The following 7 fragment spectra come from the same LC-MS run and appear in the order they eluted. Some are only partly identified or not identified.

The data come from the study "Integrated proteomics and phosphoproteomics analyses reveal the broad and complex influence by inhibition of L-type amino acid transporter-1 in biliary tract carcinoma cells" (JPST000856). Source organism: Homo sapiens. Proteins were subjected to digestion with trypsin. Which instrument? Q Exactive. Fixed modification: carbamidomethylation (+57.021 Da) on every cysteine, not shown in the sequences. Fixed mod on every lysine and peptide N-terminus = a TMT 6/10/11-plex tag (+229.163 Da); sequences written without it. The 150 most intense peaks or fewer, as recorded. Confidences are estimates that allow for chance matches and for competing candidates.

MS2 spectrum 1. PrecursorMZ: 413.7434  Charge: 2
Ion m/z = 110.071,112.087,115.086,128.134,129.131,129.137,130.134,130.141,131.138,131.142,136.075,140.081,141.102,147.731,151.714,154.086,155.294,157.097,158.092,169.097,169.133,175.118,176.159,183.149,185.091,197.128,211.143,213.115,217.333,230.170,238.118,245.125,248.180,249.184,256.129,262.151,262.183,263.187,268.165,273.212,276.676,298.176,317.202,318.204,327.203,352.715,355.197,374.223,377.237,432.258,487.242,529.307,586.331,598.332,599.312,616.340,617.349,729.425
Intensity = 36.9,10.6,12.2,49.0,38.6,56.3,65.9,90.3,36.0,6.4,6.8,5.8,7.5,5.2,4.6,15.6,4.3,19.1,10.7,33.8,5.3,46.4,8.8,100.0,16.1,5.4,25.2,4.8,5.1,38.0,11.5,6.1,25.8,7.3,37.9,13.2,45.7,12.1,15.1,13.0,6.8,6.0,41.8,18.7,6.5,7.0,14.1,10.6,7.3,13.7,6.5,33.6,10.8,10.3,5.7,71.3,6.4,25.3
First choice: unknown

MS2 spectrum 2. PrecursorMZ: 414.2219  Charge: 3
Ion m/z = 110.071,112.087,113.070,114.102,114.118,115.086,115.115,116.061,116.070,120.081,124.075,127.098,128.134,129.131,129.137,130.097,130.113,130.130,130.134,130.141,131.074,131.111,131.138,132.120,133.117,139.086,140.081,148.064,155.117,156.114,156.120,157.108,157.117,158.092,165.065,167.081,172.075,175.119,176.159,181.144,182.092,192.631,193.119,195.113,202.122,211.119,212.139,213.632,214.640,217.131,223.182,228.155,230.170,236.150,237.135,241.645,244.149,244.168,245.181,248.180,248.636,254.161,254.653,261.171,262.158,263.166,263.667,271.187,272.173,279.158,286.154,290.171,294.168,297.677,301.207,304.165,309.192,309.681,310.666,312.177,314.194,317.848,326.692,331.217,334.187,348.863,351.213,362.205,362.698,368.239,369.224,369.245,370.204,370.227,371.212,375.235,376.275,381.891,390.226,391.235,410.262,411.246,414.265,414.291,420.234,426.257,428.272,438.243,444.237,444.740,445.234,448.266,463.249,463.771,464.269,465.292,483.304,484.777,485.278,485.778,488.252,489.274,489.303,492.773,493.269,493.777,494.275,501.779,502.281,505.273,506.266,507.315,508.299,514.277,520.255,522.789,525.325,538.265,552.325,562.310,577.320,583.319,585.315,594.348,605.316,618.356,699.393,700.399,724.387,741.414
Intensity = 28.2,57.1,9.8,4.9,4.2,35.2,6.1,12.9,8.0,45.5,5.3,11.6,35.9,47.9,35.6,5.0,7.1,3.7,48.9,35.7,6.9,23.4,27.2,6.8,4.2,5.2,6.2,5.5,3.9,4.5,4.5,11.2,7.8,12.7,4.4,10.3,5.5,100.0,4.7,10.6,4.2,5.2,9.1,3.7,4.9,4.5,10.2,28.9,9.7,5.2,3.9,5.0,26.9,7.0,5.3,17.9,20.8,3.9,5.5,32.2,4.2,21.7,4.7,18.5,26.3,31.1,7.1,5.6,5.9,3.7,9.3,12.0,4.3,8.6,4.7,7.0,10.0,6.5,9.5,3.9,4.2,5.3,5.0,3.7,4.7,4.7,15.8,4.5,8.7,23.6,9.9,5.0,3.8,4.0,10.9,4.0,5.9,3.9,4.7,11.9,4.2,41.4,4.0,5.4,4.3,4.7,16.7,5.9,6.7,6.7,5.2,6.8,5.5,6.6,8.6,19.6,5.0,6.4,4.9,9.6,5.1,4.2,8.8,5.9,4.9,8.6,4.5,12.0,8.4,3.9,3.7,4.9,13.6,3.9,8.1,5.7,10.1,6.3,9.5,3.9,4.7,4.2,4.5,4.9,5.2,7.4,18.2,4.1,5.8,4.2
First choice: not identified

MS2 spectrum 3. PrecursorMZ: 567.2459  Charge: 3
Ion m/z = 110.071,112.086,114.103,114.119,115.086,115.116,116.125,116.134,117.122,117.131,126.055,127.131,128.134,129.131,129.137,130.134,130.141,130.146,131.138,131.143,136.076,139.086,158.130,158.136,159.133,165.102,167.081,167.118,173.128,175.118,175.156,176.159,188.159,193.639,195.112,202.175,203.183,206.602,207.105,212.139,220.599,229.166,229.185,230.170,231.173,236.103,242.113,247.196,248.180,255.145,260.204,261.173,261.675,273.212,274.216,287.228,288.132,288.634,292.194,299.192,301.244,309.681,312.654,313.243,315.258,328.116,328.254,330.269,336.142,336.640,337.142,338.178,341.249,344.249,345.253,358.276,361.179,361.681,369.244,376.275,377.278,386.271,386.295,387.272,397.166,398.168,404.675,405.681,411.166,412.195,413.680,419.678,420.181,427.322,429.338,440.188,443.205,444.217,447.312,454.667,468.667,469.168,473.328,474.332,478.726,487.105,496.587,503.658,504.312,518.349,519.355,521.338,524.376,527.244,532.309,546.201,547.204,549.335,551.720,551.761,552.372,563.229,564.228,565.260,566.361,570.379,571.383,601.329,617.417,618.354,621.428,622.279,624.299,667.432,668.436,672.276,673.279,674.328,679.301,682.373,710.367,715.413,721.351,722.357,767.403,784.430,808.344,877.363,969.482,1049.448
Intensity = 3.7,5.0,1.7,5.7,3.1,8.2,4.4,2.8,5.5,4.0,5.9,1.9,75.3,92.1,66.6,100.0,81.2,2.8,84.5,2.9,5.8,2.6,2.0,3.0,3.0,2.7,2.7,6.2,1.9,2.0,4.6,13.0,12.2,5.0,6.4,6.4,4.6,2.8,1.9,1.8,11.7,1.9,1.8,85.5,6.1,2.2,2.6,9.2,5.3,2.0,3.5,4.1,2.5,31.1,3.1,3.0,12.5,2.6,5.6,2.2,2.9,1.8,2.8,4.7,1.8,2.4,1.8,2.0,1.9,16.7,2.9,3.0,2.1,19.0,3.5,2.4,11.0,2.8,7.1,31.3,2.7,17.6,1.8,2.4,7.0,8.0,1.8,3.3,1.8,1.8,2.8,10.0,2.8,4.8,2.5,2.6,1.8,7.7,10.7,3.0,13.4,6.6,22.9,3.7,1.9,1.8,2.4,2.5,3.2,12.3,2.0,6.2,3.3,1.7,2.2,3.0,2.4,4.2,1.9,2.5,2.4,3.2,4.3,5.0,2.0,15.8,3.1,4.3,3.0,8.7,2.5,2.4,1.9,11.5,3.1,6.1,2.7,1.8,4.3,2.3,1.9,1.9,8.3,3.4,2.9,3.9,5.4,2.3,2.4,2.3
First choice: not identified

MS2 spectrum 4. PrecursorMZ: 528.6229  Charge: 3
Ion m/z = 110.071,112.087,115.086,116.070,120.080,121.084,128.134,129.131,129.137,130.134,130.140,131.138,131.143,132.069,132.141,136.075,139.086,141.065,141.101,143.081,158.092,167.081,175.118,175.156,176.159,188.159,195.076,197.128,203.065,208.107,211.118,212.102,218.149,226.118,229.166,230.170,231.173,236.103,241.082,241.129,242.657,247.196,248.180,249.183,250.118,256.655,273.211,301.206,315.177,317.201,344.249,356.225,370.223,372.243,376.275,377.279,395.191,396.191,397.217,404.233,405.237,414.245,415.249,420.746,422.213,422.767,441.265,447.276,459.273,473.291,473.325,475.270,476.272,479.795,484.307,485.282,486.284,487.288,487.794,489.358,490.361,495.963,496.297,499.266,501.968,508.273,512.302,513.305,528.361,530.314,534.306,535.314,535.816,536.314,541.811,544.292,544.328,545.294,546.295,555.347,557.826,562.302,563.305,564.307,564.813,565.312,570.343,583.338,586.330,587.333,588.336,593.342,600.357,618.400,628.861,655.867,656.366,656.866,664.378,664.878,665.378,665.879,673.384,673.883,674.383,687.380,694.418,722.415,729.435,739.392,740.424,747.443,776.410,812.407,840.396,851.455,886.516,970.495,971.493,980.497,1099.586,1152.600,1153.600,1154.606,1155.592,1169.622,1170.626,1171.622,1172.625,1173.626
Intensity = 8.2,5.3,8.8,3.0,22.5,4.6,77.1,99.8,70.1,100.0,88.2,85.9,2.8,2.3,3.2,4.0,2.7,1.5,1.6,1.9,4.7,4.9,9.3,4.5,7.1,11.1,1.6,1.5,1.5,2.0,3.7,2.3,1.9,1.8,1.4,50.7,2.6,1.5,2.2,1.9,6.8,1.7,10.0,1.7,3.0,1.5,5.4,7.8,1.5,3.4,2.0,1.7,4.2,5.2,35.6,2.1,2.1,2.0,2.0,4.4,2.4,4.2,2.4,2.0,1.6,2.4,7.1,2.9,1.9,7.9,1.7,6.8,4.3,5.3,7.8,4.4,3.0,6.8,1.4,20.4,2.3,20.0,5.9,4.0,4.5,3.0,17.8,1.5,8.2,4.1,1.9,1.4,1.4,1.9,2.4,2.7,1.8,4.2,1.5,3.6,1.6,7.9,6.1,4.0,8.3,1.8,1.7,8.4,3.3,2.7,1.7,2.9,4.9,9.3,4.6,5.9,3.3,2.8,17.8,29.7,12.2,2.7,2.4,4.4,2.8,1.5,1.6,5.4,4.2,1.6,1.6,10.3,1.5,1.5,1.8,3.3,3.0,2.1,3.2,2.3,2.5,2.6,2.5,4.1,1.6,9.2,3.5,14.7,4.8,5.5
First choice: AAS[Phospho]AAREELK 0.99
Peaks accounted for:
immonium R-NH3: 112.087
tag reporter: 128.134
tag reporter: 129.131
tag reporter: 129.137
tag reporter: 130.134
tag reporter: 130.140
tag reporter: 131.138
tag reporter: 131.143
tag reporter+i: 132.141
tag ion: 230.170
tag ion+i: 231.173
a1: 273.211
b1: 301.206
a2: 344.249
b6-H3PO4(2+): 370.223
b2: 372.243
y1: 376.275
y1+i: 377.279
b3-H3PO4: 441.265
y2: 489.358
y2+i: 490.361
p-H3PO4(3+): 495.963
p-H3PO4(3+)+i: 496.297
b8-H3PO4(2+): 499.266
b4-H3PO4: 512.302
b4-H3PO4+i: 513.305
y8-H3PO4(2+): 557.826
b5-H3PO4: 583.338
y9-H3PO4(2+): 593.342
y3: 618.400
y4-H2O: 729.435
y4: 747.443
y5-NH3: 886.516

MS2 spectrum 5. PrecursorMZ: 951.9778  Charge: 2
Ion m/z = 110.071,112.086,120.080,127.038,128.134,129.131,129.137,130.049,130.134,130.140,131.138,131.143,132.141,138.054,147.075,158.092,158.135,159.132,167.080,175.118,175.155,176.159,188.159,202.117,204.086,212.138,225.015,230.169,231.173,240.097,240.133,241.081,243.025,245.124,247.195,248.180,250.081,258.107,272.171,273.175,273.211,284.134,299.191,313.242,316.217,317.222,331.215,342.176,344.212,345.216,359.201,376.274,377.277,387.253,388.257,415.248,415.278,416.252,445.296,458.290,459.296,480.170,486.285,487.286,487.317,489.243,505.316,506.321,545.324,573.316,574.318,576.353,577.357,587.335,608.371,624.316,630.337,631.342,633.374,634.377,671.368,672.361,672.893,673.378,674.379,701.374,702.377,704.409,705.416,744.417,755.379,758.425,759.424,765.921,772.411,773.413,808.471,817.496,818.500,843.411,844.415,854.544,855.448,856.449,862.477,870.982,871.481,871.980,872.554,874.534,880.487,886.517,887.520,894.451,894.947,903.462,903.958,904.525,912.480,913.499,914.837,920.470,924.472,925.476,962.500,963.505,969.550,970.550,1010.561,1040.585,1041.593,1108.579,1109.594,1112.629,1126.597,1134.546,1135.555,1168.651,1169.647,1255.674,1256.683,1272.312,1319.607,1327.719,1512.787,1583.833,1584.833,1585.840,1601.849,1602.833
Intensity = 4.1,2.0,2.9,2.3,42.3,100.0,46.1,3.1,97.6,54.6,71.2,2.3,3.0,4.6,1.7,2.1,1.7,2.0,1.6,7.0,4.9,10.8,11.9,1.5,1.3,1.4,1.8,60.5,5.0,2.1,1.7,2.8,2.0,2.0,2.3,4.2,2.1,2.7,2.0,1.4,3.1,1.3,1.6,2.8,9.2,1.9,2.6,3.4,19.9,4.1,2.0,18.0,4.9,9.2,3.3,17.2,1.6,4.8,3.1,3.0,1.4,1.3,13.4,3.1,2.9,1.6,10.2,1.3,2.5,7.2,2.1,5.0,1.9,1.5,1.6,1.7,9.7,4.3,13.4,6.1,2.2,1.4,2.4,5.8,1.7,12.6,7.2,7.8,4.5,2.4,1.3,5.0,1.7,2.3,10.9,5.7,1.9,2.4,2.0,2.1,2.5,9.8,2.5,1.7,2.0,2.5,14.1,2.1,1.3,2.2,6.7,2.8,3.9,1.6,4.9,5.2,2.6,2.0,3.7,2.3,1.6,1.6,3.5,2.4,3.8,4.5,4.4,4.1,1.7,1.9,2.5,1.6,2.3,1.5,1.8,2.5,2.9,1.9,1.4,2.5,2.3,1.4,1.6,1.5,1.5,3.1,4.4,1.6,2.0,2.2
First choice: unknown

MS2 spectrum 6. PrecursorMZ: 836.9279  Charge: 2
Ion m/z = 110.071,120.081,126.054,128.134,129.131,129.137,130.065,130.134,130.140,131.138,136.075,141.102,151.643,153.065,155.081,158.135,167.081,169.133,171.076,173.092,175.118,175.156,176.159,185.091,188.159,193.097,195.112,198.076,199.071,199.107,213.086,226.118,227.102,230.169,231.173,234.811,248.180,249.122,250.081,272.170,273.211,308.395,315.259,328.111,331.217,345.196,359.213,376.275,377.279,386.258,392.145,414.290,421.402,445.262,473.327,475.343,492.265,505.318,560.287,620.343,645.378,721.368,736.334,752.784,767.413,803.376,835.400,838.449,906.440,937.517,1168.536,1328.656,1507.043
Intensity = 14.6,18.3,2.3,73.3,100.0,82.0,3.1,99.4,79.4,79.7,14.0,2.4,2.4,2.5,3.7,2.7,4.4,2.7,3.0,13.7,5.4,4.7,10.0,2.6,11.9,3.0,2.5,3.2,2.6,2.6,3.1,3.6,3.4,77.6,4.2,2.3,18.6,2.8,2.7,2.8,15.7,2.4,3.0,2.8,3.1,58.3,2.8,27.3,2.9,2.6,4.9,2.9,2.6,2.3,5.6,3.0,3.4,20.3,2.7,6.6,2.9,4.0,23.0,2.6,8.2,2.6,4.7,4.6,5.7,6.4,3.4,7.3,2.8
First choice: no confident match

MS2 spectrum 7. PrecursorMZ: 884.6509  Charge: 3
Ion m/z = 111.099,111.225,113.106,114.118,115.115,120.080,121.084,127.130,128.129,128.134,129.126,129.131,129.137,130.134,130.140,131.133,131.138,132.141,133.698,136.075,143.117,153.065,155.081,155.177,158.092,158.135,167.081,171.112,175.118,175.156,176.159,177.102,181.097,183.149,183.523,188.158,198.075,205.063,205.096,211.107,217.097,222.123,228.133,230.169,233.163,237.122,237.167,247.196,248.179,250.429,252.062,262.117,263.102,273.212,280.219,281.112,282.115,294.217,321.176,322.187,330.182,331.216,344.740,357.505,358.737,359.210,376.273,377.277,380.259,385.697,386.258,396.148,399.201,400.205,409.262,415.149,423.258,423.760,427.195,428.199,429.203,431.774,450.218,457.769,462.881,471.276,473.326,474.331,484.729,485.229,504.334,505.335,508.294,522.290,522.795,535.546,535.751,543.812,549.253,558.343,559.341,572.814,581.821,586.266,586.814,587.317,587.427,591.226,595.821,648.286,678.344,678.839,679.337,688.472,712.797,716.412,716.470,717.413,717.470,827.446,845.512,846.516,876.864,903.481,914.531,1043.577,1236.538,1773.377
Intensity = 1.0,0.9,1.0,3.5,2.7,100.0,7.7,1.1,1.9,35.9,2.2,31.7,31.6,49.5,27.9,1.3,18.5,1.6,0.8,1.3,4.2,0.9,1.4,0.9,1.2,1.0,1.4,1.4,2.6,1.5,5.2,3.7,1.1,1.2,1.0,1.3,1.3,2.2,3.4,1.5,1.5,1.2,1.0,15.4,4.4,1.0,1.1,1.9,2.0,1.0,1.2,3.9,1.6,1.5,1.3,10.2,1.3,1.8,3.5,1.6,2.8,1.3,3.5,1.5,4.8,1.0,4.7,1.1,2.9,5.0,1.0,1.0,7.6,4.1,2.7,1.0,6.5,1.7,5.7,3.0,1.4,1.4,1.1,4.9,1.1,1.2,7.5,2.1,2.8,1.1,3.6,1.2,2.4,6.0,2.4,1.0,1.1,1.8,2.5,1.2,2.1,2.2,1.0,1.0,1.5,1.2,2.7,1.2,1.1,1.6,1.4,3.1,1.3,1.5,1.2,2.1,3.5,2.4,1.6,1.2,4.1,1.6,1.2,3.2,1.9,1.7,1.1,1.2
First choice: not identified